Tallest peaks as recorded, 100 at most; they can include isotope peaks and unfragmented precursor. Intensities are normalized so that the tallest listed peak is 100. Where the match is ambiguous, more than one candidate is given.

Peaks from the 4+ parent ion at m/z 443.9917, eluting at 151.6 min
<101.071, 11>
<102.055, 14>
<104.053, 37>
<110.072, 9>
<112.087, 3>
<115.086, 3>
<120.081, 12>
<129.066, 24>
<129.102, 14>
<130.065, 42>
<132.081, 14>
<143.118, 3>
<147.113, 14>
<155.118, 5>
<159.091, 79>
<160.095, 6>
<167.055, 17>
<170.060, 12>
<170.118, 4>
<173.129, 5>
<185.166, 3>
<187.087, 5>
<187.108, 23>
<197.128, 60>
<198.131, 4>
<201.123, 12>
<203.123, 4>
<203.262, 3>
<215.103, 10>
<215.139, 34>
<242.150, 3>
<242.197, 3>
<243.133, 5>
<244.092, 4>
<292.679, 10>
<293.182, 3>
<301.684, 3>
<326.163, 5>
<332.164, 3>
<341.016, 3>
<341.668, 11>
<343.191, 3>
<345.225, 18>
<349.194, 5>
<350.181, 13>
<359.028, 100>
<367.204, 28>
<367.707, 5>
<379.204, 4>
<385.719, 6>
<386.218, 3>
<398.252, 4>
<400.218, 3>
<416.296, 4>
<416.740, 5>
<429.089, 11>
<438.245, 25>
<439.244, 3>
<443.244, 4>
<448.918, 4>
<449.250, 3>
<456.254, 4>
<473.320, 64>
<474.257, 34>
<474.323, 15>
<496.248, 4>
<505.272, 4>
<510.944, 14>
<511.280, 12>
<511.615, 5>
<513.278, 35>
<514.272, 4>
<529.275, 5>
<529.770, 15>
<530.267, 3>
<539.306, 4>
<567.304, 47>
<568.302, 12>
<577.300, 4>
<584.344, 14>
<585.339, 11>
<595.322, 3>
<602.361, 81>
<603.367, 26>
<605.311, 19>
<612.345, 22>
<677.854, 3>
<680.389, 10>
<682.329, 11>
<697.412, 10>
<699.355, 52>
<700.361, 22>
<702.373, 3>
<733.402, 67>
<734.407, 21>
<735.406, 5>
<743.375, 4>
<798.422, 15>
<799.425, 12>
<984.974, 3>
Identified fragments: {"602.361": "y5", "159.091": "W immonium", "733.402": "y6", "473.320": "y4", "567.304": "b4-H2O", "104.053": "M immonium", "513.278": "int(RIQD)", "474.257": "y8 2+", "215.139": "a2", "367.204": "y6 2+", "603.367": "y5 isotope", "187.108": "int(DV-CO)", "734.407": "y6 isotope", "529.770": "y9-NH3 2+", "474.323": "y4 isotope", "584.344": "y5-H2O", "129.102": "y1-H2O", "510.944": "y12 3+", "147.113": "y1", "102.055": "a1", "511.280": "y12 3+ isotope", "568.302": "b4-H2O isotope", "101.071": "Q immonium", "585.339": "y5-NH3", "292.679": "y5-H2O 2+", "680.389": "b5-H2O", "215.103": "int(DV)", "160.095": "W immonium isotope", "529.275": "y9-H2O 2+", "367.707": "y6 2+ isotope", "416.740": "y7 2+", "511.615": "y12 3+ 2nd isotope", "243.133": "b2", "735.406": "y6 2nd isotope", "416.296": "y3", "448.918": "y11 3+", "456.254": "int(EGLR)", "244.092": "int(QD)", "577.300": "b9-H2O 2+", "398.252": "int(RIQ)", "293.182": "y5-H2O 2+ isotope", "530.267": "y9-NH3 2+ isotope", "112.087": "R-NH3 immonium", "301.684": "y5 2+", "242.150": "int(IQ)", "449.250": "y11 3+ isotope"}
Proposed peptide: EIWRIQDVMEGLRK [0.99]
Mass error: -1.5 ppm | Backbone bonds with an ion: 9 of 13 | Measured neutral mass: 1771.938 Da | Residues the ladder does not order: E1-I2, R4-Q6, L12-R13

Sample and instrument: Material from Homo sapiens was analysed. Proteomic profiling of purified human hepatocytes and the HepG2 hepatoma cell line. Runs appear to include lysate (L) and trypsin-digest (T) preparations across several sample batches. Digestion: trypsin. Fragmentation was done with HCD.